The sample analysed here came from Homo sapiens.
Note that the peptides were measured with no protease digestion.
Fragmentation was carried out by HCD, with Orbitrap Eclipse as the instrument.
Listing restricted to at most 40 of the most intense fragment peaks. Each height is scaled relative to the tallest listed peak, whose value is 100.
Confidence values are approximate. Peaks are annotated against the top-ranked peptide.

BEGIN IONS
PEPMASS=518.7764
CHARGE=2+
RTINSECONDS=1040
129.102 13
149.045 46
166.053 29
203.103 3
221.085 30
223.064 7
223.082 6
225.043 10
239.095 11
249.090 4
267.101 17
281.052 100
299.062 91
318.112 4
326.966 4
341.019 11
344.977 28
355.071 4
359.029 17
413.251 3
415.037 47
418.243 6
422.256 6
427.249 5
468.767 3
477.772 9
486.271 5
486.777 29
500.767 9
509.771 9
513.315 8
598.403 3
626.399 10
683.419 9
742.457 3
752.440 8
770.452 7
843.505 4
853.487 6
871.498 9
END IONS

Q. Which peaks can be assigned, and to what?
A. 166.053 y1, 203.103 y2-64, 249.090 y2-18, 267.101 y2, 427.249 b8-18^2, 486.777 p-64^2, 509.771 p-18^2, 513.315 b4, 598.403 a5, 626.399 b5, 683.419 b6, 742.457 a7, 752.440 b7-18, 770.452 b7, 843.505 a8, 853.487 b8-18, 871.498 b8

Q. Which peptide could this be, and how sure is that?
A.
  RVKEIGSTM(+15.99) (99%)

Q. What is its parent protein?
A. Histone deacetylase complex subunit SAP18 (SAP18, O00422), residues 102 to 110.

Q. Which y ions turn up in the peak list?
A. y1 and y2.

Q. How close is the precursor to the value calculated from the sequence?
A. Calc. m/z 518.7764, error 0.0 ppm.